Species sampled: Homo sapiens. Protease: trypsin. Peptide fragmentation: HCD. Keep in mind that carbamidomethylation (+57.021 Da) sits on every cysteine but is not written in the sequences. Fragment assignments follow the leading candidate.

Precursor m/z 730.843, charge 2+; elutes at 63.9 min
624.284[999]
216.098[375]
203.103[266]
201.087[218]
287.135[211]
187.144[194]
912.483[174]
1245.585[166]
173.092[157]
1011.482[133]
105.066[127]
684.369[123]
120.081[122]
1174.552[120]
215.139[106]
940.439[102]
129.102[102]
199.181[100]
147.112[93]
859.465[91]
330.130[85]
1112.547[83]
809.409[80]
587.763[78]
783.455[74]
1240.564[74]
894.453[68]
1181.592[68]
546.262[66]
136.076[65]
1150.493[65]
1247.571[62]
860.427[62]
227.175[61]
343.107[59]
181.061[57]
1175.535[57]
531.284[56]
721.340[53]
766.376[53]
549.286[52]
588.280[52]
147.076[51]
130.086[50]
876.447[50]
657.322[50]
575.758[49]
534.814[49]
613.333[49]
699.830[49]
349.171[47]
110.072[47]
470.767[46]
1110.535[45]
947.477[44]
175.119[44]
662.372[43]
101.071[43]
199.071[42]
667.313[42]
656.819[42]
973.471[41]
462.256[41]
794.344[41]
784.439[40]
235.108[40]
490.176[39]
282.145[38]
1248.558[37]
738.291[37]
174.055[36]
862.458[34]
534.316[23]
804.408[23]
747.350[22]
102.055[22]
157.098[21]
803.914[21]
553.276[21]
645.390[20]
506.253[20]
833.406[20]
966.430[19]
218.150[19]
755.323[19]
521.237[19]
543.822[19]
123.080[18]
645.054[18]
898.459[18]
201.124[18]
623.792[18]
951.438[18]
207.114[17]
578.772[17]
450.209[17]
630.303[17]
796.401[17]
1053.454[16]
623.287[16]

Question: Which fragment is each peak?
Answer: {"147.112": "y1 +K", "349.171": "y3 +SD", "462.256": "y4 +L", "549.286": "y5 +S", "662.372": "y6 +L", "809.409": "y7 +M(ox)", "940.439": "y8 +M", "1011.482": "y9 +A", "506.253": "y9^2+", "1174.552": "y10 +Y", "1245.585": "y11 +A", "623.287": "y11^2+", "216.098": "b2 +SQ", "287.135": "b3 +A", "521.237": "b5 +YA", "129.102": "y1-H2O", "130.086": "y1-NH3", "531.284": "y5-H2O", "876.447": "y8-CH4SO", "578.772": "y10-H2O^2+", "1181.592": "y11-CH4SO", "199.071": "b2-NH3", "101.071": "immonium Q", "136.076": "immonium Y", "623.792": "y11^2+ 13C"}

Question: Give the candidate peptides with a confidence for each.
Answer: SQAYAMM(ox)LSLSDK
Probability: 0.95

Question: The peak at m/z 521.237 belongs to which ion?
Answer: m/z 521.237 = b5; the first 5 residues (SQAYA), charge 1+.

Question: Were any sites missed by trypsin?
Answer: No missed cleavages.

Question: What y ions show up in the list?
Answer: y1, y3, y4, y5, y6, y7, y8, y9, y10 and y11.

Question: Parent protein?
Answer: Histone-lysine N-methyltransferase MECOM (MECOM, Q03112), residues 1185 to 1197.